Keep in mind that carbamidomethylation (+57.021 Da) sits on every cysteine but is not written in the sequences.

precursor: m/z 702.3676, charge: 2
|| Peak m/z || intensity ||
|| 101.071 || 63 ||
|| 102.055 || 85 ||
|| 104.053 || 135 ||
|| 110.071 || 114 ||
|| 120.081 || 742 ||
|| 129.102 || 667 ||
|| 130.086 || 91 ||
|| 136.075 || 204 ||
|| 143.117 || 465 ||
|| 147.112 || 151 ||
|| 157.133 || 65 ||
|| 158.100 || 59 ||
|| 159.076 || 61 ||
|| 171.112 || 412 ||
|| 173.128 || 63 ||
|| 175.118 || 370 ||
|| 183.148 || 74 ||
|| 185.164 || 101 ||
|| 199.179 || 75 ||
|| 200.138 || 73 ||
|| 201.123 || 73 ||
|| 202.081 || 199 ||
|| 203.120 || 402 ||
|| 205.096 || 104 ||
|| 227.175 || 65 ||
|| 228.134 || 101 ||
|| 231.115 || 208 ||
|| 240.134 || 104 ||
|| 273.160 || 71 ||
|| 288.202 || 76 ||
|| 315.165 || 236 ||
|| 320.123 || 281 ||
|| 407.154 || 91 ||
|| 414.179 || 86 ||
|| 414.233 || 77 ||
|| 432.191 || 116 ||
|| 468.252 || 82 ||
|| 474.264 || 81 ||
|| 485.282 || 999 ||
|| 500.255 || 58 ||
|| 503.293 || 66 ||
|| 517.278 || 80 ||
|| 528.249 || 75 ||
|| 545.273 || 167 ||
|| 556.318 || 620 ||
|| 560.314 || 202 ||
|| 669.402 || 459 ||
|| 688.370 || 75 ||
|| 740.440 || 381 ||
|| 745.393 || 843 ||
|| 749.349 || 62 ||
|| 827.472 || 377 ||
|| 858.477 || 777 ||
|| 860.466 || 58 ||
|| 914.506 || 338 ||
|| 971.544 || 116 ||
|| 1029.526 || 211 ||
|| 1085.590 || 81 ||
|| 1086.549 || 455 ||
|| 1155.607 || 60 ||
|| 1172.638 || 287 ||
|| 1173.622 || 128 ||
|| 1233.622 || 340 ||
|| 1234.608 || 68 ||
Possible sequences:
  AVFGDSSALAPGGVR - very strong, 99%
Mods: none | Theoretical neutral mass: 1402.7205 Da | Precursor mass error: +0.1 ppm | Matched intensity: 49% | Cleavages seen: 10 of 14 | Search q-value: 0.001
Peak annotations:
175.118  y1+
485.282  y5+
556.318  y6+
669.402  y7+
740.440  y8+
827.472  y9+
914.506  y10+
1029.526  y11+
1086.549  y12+
1233.622  y13+
171.112  b2+
468.252  y5-NH3+
143.117  a2+
159.076  internal-SA
205.096  internal-FG
320.123  internal-FGD
407.154  internal-FGDS
120.081  immonium F

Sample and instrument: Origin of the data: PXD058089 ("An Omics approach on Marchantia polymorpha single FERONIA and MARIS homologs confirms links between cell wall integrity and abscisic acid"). The sample was obtained from Marchantia polymorpha. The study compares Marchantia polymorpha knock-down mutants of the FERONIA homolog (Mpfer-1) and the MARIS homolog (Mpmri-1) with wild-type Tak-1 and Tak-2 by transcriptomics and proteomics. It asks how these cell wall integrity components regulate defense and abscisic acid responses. Conditions of this sample: run type: fraction series; material: thallus with rhizoids; pooled conditions: Tak-1, Tak-2, Mpfer-1, Mpmri-1; extract: strong cation exchange fractionation; fraction: SCX fraction 7. Cleavage enzyme: trypsin. Instrument: Q Exactive Plus; fragmentation: HCD.